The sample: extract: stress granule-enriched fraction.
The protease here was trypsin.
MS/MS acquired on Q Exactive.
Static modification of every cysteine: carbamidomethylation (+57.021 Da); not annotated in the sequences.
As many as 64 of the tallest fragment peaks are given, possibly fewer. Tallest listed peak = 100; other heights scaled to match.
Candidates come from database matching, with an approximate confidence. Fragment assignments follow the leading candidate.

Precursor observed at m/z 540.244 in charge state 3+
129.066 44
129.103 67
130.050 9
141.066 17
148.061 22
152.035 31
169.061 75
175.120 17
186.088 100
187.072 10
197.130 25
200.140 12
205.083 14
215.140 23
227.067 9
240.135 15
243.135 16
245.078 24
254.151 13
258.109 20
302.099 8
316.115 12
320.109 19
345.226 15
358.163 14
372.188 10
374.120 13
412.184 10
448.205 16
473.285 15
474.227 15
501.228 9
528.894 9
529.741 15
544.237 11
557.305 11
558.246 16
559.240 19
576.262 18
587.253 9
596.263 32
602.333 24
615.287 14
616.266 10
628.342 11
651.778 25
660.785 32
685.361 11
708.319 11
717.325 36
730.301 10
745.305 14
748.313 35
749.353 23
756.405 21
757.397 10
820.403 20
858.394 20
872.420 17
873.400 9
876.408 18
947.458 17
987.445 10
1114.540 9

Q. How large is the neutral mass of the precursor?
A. 1617.710 Da, found by subtracting 1.00728 from the m/z and multiplying the difference by 3.

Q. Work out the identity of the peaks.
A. 130.050 (y1-H2O), 148.061 (y1), 169.061 (b2-NH3), 186.088 (b2), 187.072 (y2-H2O), 200.140 (internal AK), 205.083 (y2), 215.140 (internal LE-CO), 227.067 (internal ED-H2O), 243.135 (internal LE), 245.078 (internal ED), 302.099 (y3-H2O), 316.115 (internal DEA), 320.109 (y3), 358.163 (internal LED), 372.188 (internal DQK), 374.120 (internal EDE), 448.205 (y4), 474.227 (y9(2+)), 529.741 (y10-H2O(2+)), 559.240 (y5-NH3), 576.262 (y5), 587.253 (y11-H2O(2+)), 596.263 (y11(2+)), 651.778 (y12-H2O(2+)), 660.785 (y12(2+)), 708.319 (y13-H2O(2+)), 717.325 (y13(2+)), 730.301 (y7-H2O), 748.313 (y7), 858.394 (y8-H2O), 876.408 (y8)

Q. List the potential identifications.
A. GQLEDEAKGDQKN[+0.9840]GE
Estimated confidence: 0.99

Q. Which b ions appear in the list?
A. b2.

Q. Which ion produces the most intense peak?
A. That's b2 at m/z 186.088, in other words the first 2 residues (GQ), charge 1+.